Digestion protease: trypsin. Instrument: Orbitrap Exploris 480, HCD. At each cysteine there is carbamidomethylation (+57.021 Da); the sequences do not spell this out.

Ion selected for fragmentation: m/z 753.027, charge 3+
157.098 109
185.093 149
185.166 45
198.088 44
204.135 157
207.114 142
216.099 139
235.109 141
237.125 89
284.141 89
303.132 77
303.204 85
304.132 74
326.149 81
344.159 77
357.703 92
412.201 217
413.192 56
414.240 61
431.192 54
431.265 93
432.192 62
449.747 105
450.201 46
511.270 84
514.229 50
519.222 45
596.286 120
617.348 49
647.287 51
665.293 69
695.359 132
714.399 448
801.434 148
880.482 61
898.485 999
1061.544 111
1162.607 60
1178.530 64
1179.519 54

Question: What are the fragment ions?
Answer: 157.098 = internal VG; 185.093 = internal PS; 198.088 = internal SQ-H2O; 204.135 = y2+; 207.114 = a2+; 216.099 = internal SQ; 235.109 = b2+; 284.141 = internal PW; 303.132 = internal SSQ; 303.204 = y3+; 304.132 = b3-H2O+; 326.149 = internal QSQ-H2O; 344.159 = internal QSQ; 357.703 = y6++; 412.201 = internal PWQ; 414.240 = y4-NH3+; 431.192 = internal SQSQ; 431.265 = y4+; 432.192 = b4-H2O+; 449.747 = y8++; 450.201 = b4+; 511.270 = internal PWQV; 519.222 = b5-H2O+; 596.286 = internal PSPWQ; 617.348 = y5+; 647.287 = b6-H2O+; 665.293 = b6+; 695.359 = internal PSPWQV; 714.399 = y6+; 801.434 = y7+; 880.482 = y8-H2O+; 898.485 = y8+; 1061.544 = y9+; 1162.607 = y10+

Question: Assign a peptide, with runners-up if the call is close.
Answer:
#1 FSSQSQSTGGQTYPSPWQVGK (99%)

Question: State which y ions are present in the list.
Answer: y2, y3, y4, y5, y6, y7, y8, y9 and y10.